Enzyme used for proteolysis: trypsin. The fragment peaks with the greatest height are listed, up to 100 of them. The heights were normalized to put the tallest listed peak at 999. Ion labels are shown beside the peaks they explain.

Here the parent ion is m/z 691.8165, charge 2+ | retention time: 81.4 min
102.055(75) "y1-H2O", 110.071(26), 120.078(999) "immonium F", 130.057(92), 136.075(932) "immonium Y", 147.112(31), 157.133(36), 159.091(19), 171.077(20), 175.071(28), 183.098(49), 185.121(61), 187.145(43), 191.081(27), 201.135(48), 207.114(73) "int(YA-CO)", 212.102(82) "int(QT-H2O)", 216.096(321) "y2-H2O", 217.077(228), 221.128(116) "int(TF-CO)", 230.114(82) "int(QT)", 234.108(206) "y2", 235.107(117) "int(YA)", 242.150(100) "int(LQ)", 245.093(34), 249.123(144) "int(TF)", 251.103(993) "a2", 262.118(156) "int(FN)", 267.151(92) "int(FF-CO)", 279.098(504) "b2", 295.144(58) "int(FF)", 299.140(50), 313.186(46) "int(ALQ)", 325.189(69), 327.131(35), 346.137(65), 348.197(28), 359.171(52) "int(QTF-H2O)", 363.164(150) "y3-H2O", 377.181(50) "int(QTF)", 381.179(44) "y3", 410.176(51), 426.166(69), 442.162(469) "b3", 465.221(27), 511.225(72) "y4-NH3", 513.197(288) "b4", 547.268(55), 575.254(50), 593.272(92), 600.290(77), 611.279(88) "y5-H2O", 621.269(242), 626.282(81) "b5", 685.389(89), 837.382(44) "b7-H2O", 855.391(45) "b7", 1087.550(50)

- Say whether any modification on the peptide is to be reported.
  Modifications to report: none.

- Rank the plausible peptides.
  DYYALQTFFNT (near certain)

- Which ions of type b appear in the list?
  b2, b3, b4, b5 and b7.

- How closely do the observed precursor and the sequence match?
  Calc. m/z 691.8168, error -0.4 ppm.

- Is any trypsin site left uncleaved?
  No, none.

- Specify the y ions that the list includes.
  y2 and y3.